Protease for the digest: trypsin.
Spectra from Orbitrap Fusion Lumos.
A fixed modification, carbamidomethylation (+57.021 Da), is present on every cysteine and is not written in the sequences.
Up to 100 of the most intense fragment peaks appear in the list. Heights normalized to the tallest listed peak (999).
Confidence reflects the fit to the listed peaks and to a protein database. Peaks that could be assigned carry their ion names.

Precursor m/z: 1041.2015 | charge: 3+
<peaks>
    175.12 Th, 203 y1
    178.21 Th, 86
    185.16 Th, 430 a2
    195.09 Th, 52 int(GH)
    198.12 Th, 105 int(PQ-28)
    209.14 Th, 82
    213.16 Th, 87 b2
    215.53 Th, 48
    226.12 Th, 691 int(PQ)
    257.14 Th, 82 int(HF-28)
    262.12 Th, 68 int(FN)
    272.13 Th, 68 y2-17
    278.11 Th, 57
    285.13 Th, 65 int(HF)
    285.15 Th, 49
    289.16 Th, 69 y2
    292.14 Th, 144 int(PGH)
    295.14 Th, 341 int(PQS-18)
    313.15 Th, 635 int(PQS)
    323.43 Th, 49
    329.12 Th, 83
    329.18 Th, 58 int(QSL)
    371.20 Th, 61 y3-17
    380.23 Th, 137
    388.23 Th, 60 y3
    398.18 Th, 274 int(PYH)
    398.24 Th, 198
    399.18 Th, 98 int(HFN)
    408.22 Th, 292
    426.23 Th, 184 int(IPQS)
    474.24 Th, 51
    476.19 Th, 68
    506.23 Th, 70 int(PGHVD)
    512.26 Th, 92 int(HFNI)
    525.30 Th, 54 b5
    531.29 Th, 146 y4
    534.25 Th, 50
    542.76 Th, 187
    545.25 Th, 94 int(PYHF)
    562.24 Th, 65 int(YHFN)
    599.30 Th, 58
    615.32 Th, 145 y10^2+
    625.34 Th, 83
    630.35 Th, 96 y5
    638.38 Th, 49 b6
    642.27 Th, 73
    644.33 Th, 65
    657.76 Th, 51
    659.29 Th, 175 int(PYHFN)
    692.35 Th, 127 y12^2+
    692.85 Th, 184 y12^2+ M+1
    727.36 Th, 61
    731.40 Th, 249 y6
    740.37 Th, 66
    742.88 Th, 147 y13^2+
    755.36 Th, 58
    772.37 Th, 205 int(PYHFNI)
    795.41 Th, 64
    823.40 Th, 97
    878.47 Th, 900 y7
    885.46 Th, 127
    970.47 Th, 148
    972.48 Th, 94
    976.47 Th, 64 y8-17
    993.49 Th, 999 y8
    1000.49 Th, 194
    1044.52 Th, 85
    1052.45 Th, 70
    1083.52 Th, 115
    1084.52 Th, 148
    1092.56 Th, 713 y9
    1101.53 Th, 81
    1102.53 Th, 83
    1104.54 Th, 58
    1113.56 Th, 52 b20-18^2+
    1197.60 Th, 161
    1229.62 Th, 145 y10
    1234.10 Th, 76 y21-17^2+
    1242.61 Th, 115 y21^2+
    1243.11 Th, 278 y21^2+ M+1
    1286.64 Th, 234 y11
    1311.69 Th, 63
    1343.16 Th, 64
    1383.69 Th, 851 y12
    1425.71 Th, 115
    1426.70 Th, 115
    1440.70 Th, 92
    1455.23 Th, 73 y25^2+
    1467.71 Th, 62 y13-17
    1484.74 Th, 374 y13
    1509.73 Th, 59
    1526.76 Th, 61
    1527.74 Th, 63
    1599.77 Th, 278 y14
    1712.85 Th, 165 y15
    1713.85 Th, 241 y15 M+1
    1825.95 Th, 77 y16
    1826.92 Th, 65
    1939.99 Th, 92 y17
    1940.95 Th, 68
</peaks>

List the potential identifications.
{"VIPQSLPYHFNIIDTPGHVDFTVE[+14.0157]VNR": "90%"}

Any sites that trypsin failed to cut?
No, none.

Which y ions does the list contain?
y1, y2, y3, y4, y5, y6, y7, y8, y9, y10, y11, y12, y13, y14, y15, y16, y17, y21 and y25.

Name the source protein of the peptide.
Elongation factor G (fusA, A5FMY3), residues 79 to 105.

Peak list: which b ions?
b2, b5 and b6.